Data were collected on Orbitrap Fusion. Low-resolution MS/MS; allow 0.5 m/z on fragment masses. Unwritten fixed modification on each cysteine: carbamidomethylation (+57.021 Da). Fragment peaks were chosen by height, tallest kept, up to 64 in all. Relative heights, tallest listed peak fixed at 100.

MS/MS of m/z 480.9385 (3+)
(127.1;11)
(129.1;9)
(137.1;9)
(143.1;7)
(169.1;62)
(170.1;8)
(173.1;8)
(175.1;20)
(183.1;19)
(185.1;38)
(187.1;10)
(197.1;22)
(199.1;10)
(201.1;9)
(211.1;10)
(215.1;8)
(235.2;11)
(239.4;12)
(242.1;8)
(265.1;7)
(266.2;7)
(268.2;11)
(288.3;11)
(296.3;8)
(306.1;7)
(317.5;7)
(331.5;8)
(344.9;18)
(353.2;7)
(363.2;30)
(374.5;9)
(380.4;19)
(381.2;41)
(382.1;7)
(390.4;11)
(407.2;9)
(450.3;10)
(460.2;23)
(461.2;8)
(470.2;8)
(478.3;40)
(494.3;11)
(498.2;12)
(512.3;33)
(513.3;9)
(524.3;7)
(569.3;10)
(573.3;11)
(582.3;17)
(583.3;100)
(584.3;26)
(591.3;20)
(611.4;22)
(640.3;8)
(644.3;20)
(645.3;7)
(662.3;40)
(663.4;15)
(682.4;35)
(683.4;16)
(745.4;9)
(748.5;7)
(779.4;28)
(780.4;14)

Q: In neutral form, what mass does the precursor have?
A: 1439.794 Da, obtained as 3 × (m/z − 1.00728).

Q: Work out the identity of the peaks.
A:
185.1,y1
381.2,y3
512.3,y4
583.3,y5
682.4,y6
779.4,y7
390.4,y7^2
169.1,b2
306.1,b3
407.2,b4
478.3,b5
591.3,b6
296.3,b6^2
662.3,b7
380.4,b8^2
363.2,y3-18
494.3,y4-18
460.2,b5-18
573.3,b6-18
644.3,b7-18
382.1,y3+i
461.2,b5-18+i
513.3,y4+i
584.3,y5+i
645.3,b7-18+i
663.4,b7+i
683.4,y6+i
780.4,y7+i

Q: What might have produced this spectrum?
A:
1) PAHTALAPVAMPVR[Label:13C(6)15N(4)], probability 0.99

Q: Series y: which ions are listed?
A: y1, y3, y4, y5, y6 and y7.

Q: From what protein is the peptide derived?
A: Protein numb homolog (NUMB, P49757), residues 379 to 392.

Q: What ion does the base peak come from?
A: It is y5 at m/z 583.3: the last 5 residues (AMPVR), charge 1+.